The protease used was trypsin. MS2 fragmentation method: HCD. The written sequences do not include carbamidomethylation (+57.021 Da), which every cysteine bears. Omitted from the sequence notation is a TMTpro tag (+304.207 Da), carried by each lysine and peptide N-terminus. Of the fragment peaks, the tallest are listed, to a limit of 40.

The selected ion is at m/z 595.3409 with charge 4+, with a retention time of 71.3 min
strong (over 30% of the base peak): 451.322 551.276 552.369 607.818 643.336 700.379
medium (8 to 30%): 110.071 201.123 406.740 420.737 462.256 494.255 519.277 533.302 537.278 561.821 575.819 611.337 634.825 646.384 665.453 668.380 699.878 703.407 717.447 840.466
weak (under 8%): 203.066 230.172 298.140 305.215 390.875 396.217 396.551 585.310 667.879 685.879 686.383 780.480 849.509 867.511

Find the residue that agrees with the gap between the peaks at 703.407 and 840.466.
Gap: 137.059 | Match: histidine (H) | Residue mass: 137.059

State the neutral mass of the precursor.
2377.334 Da, i.e. (m/z − 1.00728) × 4.

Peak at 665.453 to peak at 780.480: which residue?
Delta = 115.027; match: aspartate (D) (residue mass 115.027).

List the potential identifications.
#1 NGGLGHM[+15.9949]NIALLSDLTK	99%

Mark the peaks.
b10++ at 643.34, y2 at 552.37, b8++ at 551.28, b9++ at 607.82, y1 at 451.32, b11++ isotope at 700.38, b11++ at 699.88, b7++ at 494.26, b5 at 703.41, b6++ at 420.74, immonium H at 110.07, b6 at 840.47, internal LS at 201.12, b10-NH3++ at 634.83, y3 at 665.45, b4 at 646.38, b3 at 533.30, y5 at 867.51, y4 at 780.48, b5-NH3 at 686.38, y5-H2O at 849.51, tag ion at 305.22, internal SD at 203.07

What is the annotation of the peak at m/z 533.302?
That peak, m/z 533.302, is b3: the first 3 residues (NGG), charge 1+.

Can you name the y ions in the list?
y1, y2, y3, y4 and y5.

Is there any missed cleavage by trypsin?
There are none.

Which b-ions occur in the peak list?
b3, b4, b5, b6, b7, b8, b9, b10 and b11.